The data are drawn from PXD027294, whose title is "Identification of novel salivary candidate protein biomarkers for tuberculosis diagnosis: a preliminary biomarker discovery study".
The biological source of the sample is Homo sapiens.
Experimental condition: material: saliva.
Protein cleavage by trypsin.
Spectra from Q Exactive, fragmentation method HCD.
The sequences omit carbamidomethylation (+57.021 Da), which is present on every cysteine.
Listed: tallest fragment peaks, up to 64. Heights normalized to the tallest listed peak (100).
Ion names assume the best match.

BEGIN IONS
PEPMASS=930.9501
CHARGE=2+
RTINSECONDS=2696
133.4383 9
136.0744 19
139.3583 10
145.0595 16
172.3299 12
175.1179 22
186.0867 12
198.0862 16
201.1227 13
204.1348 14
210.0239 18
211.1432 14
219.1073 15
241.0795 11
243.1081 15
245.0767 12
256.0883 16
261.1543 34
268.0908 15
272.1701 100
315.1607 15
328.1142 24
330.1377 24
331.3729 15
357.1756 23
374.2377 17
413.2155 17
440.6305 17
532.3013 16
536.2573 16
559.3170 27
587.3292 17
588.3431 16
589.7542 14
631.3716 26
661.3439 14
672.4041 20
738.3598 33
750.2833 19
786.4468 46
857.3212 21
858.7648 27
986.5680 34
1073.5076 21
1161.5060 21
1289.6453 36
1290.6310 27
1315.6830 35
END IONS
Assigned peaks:
y2: 261.1543
y3: 374.2377
y5: 559.3170
y6: 672.4041
y7: 786.4468
y9: 986.5680
y12: 1315.6830
b2: 145.0595
b4: 330.1377
b9-H2O: 857.3212
int(GGQ): 243.1081
int(NLNA): 413.2155
Possible sequences: {"SGGQSEEEASINLNAINK": 0.99}
Elemental formula: C75H125N23O32
Theoretical neutral mass: 1859.8861 Da
Precursor error: -0.2 ppm
Cleavages seen: 9 of 17
From protein: Fructose-bisphosphate aldolase A (ALDOA, P04075)
Position in protein: 272-289
Observed mass: 1859.886 Da
Peptide ends: one end was not made by the enzyme